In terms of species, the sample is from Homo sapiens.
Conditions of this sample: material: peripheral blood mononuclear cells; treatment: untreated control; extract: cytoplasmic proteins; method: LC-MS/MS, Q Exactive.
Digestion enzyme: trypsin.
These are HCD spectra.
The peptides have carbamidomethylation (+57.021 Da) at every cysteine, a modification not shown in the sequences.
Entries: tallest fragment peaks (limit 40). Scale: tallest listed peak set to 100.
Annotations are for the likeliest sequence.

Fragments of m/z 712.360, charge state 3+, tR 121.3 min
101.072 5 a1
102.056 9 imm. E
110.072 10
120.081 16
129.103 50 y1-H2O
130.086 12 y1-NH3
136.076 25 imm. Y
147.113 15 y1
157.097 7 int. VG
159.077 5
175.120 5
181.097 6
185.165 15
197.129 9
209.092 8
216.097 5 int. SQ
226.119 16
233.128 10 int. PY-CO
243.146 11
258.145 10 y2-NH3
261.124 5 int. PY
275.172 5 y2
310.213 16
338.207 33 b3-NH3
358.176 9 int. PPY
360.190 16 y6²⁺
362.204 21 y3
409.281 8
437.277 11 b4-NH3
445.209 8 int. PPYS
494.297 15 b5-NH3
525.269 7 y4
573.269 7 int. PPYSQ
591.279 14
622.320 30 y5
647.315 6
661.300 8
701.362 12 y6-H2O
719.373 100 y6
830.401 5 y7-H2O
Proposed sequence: QLIVGVN(+0.98)KMDSTEPPYSQK [55%]; or Q(+0.98)LIVGVNKMDSTEPPYSQK [30%]; or other [15%]